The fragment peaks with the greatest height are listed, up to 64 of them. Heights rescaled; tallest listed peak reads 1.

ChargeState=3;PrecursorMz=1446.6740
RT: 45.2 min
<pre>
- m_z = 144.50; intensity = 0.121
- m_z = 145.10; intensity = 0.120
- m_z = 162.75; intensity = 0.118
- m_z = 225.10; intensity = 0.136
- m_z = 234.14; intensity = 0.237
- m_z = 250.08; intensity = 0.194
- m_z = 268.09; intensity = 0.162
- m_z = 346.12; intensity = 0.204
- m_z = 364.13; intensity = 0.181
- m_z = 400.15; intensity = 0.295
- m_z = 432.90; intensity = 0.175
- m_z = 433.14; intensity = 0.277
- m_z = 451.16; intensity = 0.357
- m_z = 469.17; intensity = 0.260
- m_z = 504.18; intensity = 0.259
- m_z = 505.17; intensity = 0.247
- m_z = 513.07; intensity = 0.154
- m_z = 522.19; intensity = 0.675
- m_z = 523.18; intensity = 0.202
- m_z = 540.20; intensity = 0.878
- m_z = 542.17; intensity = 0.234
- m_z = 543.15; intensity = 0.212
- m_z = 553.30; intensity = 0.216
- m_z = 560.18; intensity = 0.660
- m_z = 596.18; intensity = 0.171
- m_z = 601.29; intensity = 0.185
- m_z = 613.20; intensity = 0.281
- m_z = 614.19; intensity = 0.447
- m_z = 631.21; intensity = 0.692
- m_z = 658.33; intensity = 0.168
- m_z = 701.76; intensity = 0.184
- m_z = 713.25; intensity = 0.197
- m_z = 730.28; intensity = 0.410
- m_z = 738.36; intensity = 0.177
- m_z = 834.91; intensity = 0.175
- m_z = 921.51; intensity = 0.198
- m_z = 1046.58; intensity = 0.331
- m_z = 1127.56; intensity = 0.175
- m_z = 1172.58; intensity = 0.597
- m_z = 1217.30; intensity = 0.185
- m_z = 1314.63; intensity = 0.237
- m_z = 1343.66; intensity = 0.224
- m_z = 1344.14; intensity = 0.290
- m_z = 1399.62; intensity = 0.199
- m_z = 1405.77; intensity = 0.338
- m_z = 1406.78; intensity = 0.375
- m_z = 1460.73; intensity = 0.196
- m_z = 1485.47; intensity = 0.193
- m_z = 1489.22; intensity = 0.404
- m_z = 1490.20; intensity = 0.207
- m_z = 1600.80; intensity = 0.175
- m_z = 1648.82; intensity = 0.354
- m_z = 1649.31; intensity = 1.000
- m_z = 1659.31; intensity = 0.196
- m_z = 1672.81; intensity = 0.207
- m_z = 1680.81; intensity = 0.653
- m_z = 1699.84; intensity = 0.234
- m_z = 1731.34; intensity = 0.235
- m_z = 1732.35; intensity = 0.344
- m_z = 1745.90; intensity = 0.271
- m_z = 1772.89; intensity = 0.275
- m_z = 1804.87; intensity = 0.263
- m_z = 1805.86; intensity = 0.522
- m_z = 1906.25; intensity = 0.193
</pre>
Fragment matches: -
Match: no peptide assigned
Measured neutral mass: 4337.000 Da

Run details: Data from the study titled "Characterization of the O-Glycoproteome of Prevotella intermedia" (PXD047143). This sample is of Prevotella intermedia ATCC 25611 = DSM 20706 origin. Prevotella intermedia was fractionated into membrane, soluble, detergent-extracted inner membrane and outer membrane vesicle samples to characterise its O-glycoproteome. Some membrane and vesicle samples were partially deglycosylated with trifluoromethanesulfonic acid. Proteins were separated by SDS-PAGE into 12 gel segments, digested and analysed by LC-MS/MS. Sample conditions: strain: ATCC 25611. Proteins were proteolysed with trypsin. Instrument for these spectra: Orbitrap Fusion Lumos.